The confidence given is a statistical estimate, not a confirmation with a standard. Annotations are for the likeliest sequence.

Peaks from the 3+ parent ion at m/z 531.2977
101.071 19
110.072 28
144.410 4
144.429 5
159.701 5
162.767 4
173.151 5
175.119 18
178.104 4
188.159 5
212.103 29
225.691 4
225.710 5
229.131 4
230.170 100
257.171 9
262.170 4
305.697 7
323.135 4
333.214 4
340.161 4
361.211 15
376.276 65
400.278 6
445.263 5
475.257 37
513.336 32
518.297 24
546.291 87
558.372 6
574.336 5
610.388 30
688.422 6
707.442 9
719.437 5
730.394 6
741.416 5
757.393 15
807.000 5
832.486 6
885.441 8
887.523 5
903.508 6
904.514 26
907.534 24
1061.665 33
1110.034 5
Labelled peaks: 376.276 = y1 | 513.336 = y2 | 257.171 = y2++ | 610.388 = y3 | 305.697 = y3++ | 707.442 = y4 | 361.211 = b1 | 475.257 = b2 | 546.291 = b3 | 757.393 = b5 | 885.441 = b6 | 333.214 = a1 | 518.297 = a3 | 212.103 = int. PN | 340.161 = int. PNQ | 101.071 = imm. Q | 110.072 = imm. H | 230.170 = tag ion
Putative peptide: [+229.1629]-MNAPNQPPHK[+229.1629]
How sure: 99%
PTMs: a TMT 6/10/11-plex tag on the N-terminus and a TMT 6/10/11-plex tag on K10
Elemental formula: C64[13C]8H116N18[15N]2O18S
Mass error: +0.4 ppm
Share of listed intensity explained: 70%
Bonds covered: 8 of 9
Species: Homo sapiens
Order taken from the database: P4-N5

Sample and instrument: The biological material was derived from Homo sapiens. Conditions of this sample: material: lysate mix of HEK293, K-562, HepG2 cells and placenta; method: kinobeads pull-down, TMT labelled. The peptides come from proteins digested with trypsin.